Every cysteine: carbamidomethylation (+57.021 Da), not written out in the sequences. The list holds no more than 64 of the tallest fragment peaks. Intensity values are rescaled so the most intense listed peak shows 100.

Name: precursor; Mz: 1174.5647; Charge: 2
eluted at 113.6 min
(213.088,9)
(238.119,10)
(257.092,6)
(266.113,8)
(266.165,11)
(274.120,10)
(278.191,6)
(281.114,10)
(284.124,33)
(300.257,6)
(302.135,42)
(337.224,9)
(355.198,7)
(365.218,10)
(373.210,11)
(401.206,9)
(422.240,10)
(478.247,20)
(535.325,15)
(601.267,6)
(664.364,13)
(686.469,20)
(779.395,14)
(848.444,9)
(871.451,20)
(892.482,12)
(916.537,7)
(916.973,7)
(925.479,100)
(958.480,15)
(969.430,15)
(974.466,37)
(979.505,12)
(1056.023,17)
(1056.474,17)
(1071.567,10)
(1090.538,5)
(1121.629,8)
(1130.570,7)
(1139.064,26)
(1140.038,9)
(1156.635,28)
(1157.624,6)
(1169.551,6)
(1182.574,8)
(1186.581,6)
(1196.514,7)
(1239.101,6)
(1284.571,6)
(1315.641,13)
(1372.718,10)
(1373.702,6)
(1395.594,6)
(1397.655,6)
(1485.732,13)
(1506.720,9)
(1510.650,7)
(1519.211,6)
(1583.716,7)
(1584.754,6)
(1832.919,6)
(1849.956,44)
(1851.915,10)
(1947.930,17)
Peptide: ETAVPGPLGIEDISPNLS[Phospho]PDDK[Label:2H(4)]
Confidence: 99%
Not ruled out: n/a
Modified residues: phosphorylation on S18 and a SILAC label on K22; Matched intensity: 59%; Bonds covered: 9 of 21; Source protein: TP53-binding protein 1 (TP53BP1, Q12888); Taxon: Homo sapiens
Marked peaks: 213.088 b2-H2O, 266.165 y2, 284.124 b3-H2O, 302.135 b3, 365.218 internal PGPL, 373.210 a4, 401.206 b4, 422.240 internal PGPLG, 478.247 y4, 535.325 internal PGPLGI, 848.444 y16-H3PO4++, 871.451 y8-H3PO4, 925.479 y18-H3PO4++, 958.480 y9-H3PO4, 969.430 y8, 974.466 y18++, 1056.474 y9, 1071.567 y10-H3PO4, 1169.551 y10, 1186.581 y11-H3PO4, 1284.571 y11, 1315.641 y12-H3PO4, 1395.594 y12-H2O, 1485.732 y14-H3PO4, 1583.716 y14, 1849.956 y18-H3PO4, 1947.930 y18

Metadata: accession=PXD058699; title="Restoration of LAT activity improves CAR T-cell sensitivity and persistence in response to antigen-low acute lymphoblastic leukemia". The biological material was derived from Homo sapiens. Recorded for this sample: strain: Jurkat (CD22BBz CAR clone) co-incubated with NALM6; material: cells; time: 15 min co-incubation; extract: phosphopeptides (TiO2 and Fe-NTA enrichment); fraction: high pH fraction 5. Enzyme used for proteolysis: trypsin. Recorded with HCD fragmentation (instrument: Q Exactive HF-X).